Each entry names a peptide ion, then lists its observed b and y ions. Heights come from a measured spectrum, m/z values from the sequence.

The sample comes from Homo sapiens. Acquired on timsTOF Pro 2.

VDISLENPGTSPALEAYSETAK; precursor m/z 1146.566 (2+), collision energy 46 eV
```text
319.198 ... 393 "y3";
328.187 ... 103 "b3";
415.219 ... 542 "b4";
448.240 ... 514 "y4";
528.303 ... 318 "b5";
535.272 ... 673 "y5";
657.345 ... 1000 "b6";
698.336 ... 336 "y6";
769.373 ... 103 "y7";
771.388 ... 757 "b7";
898.415 ... 570 "y8";
925.463 ... 365 "b9";
1011.499 ... 664 "y9";
1026.510 ... 103 "b10";
1113.542 ... 402 "b11";
1179.589 ... 505 "y11";
1266.621 ... 383 "y12";
1367.669 ... 122 "y13";
1394.716 ... 271 "b14";
1424.690 ... 93 "y14";
1521.743 ... 299 "y15";
1523.759 ... 402 "b15";
1594.796 ... 673 "b16";
1635.786 ... 374 "y16"
```

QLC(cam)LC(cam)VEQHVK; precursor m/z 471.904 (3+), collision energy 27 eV
```text
370.208 ... 175 "y6(2+)";
383.240 ... 1000 "y3";
402.181 ... 175 "b3";
506.766 ... 612 "y8(2+)";
511.299 ... 525 "y4";
640.341 ... 562 "y5";
675.295 ... 300 "b5";
739.410 ... 525 "y6";
899.440 ... 137 "y7";
1012.524 ... 137 "y8"
```

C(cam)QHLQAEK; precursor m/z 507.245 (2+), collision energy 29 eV
```text
276.155 ... 1000 "y2";
347.193 ... 156 "y3";
426.155 ... 781 "b3";
539.240 ... 812 "b4";
588.335 ... 328 "y5";
667.298 ... 344 "b5";
725.394 ... 156 "y6";
738.335 ... 359 "b6"
```

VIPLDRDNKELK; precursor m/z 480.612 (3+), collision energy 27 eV
```text
316.192 ... 258 "y5(2+)";
451.756 ... 629 "y7(2+)";
462.251 ... 546 "b8(2+)";
509.270 ... 258 "y8(2+)";
565.812 ... 1000 "y9(2+)";
614.338 ... 876 "y10(2+)";
631.377 ... 113 "y5";
1130.616 ... 237 "y9"
```

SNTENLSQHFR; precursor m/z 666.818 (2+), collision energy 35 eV
```text
303.130 ... 102 "b3";
322.187 ... 275 "y2";
459.246 ... 735 "y3";
546.215 ... 235 "b5";
587.305 ... 1000 "y4";
659.299 ... 112 "b6";
674.337 ... 888 "y5";
787.421 ... 428 "y6";
901.464 ... 102 "y7";
1030.506 ... 367 "y8";
1131.554 ... 428 "y9"
```

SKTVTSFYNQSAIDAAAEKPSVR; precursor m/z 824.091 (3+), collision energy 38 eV
```text
216.134 ... 604 "b2";
317.182 ... 745 "b3";
393.727 ... 113 "y7(2+)";
416.250 ... 830 "b4";
429.246 ... 349 "y8(2+)";
458.272 ... 283 "y4";
464.764 ... 406 "y9(2+)";
517.298 ... 462 "b5";
522.278 ... 528 "y10(2+)";
578.785 ... 557 "b10(2+)";
578.820 ... 226 "y11(2+)";
586.367 ... 443 "y5";
614.338 ... 434 "y12(2+)";
657.854 ... 387 "y13(2+)";
715.410 ... 198 "y6";
721.884 ... 415 "y14(2+)";
751.398 ... 198 "b7";
771.875 ... 217 "b14(2+)";
778.905 ... 604 "y15(2+)";
786.447 ... 717 "y7";
857.484 ... 226 "y8";
860.437 ... 509 "y16(2+)";
914.462 ... 340 "b8";
928.521 ... 443 "y9";
933.971 ... 217 "y17(2+)";
977.487 ... 226 "y18(2+)";
1007.000 ... 519 "b19(2+)";
1028.011 ... 226 "y19(2+)";
1028.505 ... 490 "b9";
1043.548 ... 198 "y10";
1077.545 ... 208 "y20(2+)";
1128.069 ... 1000 "y21(2+)";
1156.563 ... 642 "b10";
1156.632 ... 274 "y11";
1314.632 ... 358 "b12";
1314.701 ... 217 "y13";
1442.760 ... 321 "y14";
1542.743 ... 387 "b14"
```

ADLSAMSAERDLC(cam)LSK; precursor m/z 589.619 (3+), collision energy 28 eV
```text
234.145 ... 370 "y2";
387.187 ... 84 "b4";
589.795 ... 529 "y10(2+)";
620.344 ... 185 "y5";
655.316 ... 1000 "y11(2+)";
690.834 ... 403 "y12(2+)";
734.350 ... 529 "y13(2+)";
790.892 ... 286 "y14(2+)";
848.406 ... 344 "y15(2+)";
1178.583 ... 193 "y10"
```